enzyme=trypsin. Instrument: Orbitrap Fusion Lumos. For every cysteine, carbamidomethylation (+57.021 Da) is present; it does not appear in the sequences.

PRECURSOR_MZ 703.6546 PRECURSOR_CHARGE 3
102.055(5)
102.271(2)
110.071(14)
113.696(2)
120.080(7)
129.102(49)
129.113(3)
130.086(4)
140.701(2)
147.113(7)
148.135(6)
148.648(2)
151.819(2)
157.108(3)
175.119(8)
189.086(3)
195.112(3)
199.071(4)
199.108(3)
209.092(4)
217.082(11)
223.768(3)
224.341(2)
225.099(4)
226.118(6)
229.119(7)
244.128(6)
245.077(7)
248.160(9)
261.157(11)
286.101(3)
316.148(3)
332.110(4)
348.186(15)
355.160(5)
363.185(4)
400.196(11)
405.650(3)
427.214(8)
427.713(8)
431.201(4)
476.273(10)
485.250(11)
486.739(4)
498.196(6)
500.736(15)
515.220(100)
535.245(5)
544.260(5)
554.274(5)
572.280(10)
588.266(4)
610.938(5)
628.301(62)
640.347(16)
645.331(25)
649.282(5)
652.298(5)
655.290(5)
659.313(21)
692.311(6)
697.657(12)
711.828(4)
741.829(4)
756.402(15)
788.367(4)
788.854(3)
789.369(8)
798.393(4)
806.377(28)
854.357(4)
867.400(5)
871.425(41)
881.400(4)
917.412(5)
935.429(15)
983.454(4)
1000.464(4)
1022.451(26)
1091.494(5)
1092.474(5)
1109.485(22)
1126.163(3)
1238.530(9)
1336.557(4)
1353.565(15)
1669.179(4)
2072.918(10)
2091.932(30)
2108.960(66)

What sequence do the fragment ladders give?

The neutral mass of the precursor (m/z 703.6546, 3+) is 2107.942 Da.

y series (read from the C-terminus; start 19.018, water plus a proton):
y1 147.113: +128.095 = K
y2 261.157: +114.044 = N
y3 348.186: +87.029 = S
y4 485.250: +137.064 = H
y5 572.280: +87.030 = S
y6 659.313: +87.033 = S
y7 806.377: +147.064 = F
y8 935.429: +129.052 = E
y9 1022.451: +87.022 = S
y10 1109.485: +87.034 = S
y11 1238.530: +129.045 = E
y12 1353.565: +115.035 = D
Mass difference, last y ion to MH+: 755.38 = a gap (residues unknown)

b ions read from the N-terminal end; the starting point is a proton (1.007):
b? 400.196: +399.189 = a gap (residues unknown)
b? 515.220: +115.024 = D
b? 628.301: +113.081 = L/I
b? 756.402: +128.101 = K
b? 871.425: +115.023 = D
b? 1000.464: +129.039 = E

From these steps alone: (399.189 Da)DLKDESSEFSSHSNK. Mass does not tell L from I, so L stands for either.

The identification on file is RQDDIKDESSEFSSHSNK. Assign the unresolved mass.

399.189: RQD, 399.187 by calculation
Total: 2107.941 Da calculated, 2107.942 Da from the precursor.

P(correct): 99%
Fragment ions:
147.11: y1
261.16: y2
348.19: y3
485.25: y4
572.28: y5
659.31: y6
806.38: y7
935.43: y8
1022.45: y9
1109.49: y10
1238.53: y11
1353.57: y12
400.20: b3
515.22: b4
628.30: b5
756.40: b6
871.43: b7
1000.46: b8
500.74: b8^2+
544.26: b9^2+
652.30: b11^2+
881.40: b15^2+
129.10: y1-18
130.09: y1-17
244.13: y2-17
554.27: y5-18
788.37: y7-18
917.41: y8-18
1091.49: y10-18
1092.47: y10-17
788.85: y14-18^2+
789.37: y14-17^2+
498.20: b4-17
427.21: b7-18^2+
983.45: b8-17
535.25: b9-18^2+
129.11: a1
697.66: precursor-18^3+
2108.96: precursor
189.09: int(ES-28)
199.07: int(ES-18)
217.08: int(ES)
225.10: int(SH)
229.12: int(DI)
245.08: int(DE)
332.11: int(DES)
102.06: imm. E
110.07: imm. H
120.08: imm. F
427.71: b7-18^2+ isotope